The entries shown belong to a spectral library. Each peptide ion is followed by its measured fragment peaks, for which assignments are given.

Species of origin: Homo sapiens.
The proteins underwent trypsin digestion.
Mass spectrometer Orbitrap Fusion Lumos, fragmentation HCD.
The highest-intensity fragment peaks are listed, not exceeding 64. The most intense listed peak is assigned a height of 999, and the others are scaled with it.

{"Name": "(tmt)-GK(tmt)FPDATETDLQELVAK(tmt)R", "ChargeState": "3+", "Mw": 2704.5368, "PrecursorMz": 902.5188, "peaks": [[110.07, 159], [175.12, 292, "y1"], [178.32, 456], [178.34, 137], [226.12, 81], [230.17, 717, "tag ion"], [239.11, 101], [287.19, 103, "b1"], [376.28, 768], [408.29, 178, "y5++"], [416.18, 84], [447.31, 189], [467.23, 217], [489.36, 809], [502.30, 846, "b5++"], [536.84, 88, "y7++"], [537.82, 78, "b6++"], [560.40, 103], [580.31, 521], [588.35, 216, "b7++"], [593.38, 794, "y8++"], [602.44, 660], [603.42, 166, "y3"], [638.87, 125], [644.45, 179, "b2"], [652.87, 289, "b8++"], [701.42, 175, "y10++"], [702.49, 104, "y4"], [758.53, 229], [760.91, 999, "b10++"], [763.52, 91, "a3"], [765.96, 76], [791.52, 224, "b3"], [815.57, 196, "y5"], [817.44, 200, "b11++"], [829.59, 77], [846.47, 78], [850.49, 139], [850.81, 96], [851.98, 625, "y13++"], [881.48, 172, "b12++"], [882.51, 115], [887.85, 245], [888.53, 90], [890.84, 98], [896.51, 455, "p-H2O+++"], [944.59, 214], [946.00, 419, "b13++"], [958.02, 207, "y15++"], [1002.54, 184, "b14++"], [1003.60, 499, "b5"], [1072.67, 249, "y7"], [1180.55, 119], [1185.75, 238, "y8"], [1238.69, 214], [1265.70, 111], [1266.21, 327, "b17++"], [1274.21, 166], [1274.71, 858], [1304.70, 94], [1401.81, 152, "y10"], [1520.80, 211, "b10"], [1702.97, 92, "y13"], [1899.92, 76]]}
Confidence: confident

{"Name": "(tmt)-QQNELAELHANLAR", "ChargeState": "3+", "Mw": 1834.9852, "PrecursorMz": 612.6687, "peaks": [[110.07, 455, "imm(H)"], [158.09, 46, "y1-NH3"], [175.12, 259, "y1"], [178.33, 77], [181.11, 41, "internal HA-CO"], [186.09, 41, "internal AN"], [201.09, 73, "internal AE"], [209.10, 91, "internal HA"], [226.08, 49, "internal NE-H2O"], [230.17, 113, "tag ion"], [234.12, 40], [244.09, 54, "internal NE"], [246.16, 57, "y2"], [246.18, 40], [251.15, 74, "internal LH"], [269.64, 41], [278.16, 81], [292.16, 61], [299.17, 43, "internal ANL"], [300.67, 90], [323.14, 42, "internal HAN"], [330.23, 51, "a1"], [341.19, 449, "y6++"], [356.68, 94], [358.23, 239, "b1"], [359.24, 89, "y3"], [365.19, 262], [375.26, 61], [397.74, 65, "y7++"], [421.73, 85], [436.23, 48, "internal LHAN"], [453.25, 49, "y8-H2O++"], [457.25, 72], [473.28, 268, "y4"], [486.29, 293, "b2"], [507.27, 42], [543.67, 56], [544.32, 791, "y5"], [572.33, 41, "a3"], [600.33, 362, "b3"], [646.85, 43, "b9++"], [647.35, 54, "b9++ 13C"], [653.72, 74], [664.35, 64, "y6-NH3"], [681.38, 718, "y6"], [701.38, 179, "a4"], [729.37, 999, "b4"], [739.89, 56, "y13++"], [794.46, 295, "y7"], [796.45, 50], [814.46, 50, "a5"], [815.48, 49], [842.46, 341, "b5"], [913.49, 283, "b6"], [923.50, 235, "y8"], [994.54, 296, "y9"], [1014.54, 65, "a7"], [1026.52, 40], [1042.53, 427, "b7"], [1043.54, 494, "b7 13C"], [1107.62, 69, "y10"], [1108.63, 78, "y10 13C"], [1155.62, 131, "b8"], [1156.62, 143, "b8 13C"]]}
Confidence: confident

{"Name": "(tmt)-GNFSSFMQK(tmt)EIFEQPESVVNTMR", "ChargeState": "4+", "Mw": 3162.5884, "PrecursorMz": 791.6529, "peaks": [[110.07, 450], [120.08, 840, "imm(F)"], [136.08, 195], [175.12, 434, "y1"], [178.32, 926], [178.34, 732], [199.11, 214], [227.10, 192], [230.17, 930, "tag ion"], [298.14, 311], [376.28, 361], [444.76, 216], [478.29, 170], [486.32, 178], [507.32, 239], [521.25, 184, "y4"], [577.35, 166], [586.37, 302], [620.32, 315, "y5"], [621.31, 541], [635.34, 180, "b4"], [636.35, 190], [688.01, 175], [692.38, 793], [704.35, 173, "b5-H2O"], [722.37, 450, "b5"], [734.94, 614], [743.90, 181], [744.41, 205], [763.05, 166], [777.79, 187], [786.47, 262], [787.07, 232], [793.92, 185], [794.92, 210], [799.43, 209], [805.45, 496], [806.42, 520, "y7"], [807.92, 475, "b10++"], [808.43, 999], [842.01, 229], [850.46, 199], [862.50, 183], [864.46, 173, "b11++"], [864.97, 364], [869.44, 308, "b6"], [899.52, 210], [906.52, 788], [916.57, 279], [931.46, 275], [935.47, 309, "y8"], [939.00, 210], [1002.51, 262, "b13++"], [1003.03, 339], [1012.04, 171], [1032.51, 887, "y9"], [1067.05, 187], [1072.67, 399], [1073.64, 294], [1100.63, 284], [1109.64, 373], [1110.13, 560], [1203.65, 252], [1468.85, 342]]}
Confidence: confident